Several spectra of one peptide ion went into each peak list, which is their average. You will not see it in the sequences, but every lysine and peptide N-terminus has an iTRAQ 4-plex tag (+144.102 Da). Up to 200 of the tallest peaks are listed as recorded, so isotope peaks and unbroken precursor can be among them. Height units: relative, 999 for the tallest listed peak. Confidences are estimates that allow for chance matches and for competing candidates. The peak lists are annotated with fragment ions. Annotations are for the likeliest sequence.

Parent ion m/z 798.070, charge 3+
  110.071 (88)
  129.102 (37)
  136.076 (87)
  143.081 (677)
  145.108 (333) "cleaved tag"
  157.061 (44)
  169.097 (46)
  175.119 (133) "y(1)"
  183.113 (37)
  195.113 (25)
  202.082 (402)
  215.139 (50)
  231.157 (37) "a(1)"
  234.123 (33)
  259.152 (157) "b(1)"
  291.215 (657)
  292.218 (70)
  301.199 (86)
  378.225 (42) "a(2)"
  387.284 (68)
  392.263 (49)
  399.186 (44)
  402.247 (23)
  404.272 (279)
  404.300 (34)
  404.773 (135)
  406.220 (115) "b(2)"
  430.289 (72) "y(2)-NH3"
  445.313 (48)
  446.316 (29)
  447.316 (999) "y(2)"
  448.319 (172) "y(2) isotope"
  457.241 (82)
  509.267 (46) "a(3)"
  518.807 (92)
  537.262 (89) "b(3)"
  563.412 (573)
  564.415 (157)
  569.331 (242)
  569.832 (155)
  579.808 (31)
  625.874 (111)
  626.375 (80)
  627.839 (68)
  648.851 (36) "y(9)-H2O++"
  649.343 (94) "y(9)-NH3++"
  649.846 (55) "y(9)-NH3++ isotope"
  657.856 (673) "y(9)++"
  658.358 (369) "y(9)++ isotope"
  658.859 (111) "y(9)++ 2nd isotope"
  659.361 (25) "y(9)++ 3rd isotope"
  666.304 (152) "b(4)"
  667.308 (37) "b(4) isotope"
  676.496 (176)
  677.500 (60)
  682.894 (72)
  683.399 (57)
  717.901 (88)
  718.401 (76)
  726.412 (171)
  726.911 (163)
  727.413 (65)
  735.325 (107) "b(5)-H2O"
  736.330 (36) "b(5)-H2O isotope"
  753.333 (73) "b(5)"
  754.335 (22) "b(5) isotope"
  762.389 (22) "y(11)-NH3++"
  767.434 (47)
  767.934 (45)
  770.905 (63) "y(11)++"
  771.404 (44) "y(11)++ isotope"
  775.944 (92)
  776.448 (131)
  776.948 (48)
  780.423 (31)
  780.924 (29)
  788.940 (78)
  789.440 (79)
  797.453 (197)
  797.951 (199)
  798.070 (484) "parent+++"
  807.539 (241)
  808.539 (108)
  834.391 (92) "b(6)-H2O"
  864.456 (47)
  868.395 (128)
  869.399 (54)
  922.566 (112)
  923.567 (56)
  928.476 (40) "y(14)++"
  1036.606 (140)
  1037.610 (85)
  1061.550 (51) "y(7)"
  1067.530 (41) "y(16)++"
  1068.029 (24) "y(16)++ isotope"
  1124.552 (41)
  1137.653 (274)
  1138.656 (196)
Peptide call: NFMESVPEPRPSEWDKR
Est. probability: 0.99
Runners-up: none in contention
Mods: only the fixed ones
Theoretical neutral mass: 2391.1885 Da
Explained intensity: 38%
Backbone bonds with an ion: 10 of 16

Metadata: Organism: Plasmodium falciparum. Frag. method: HCD.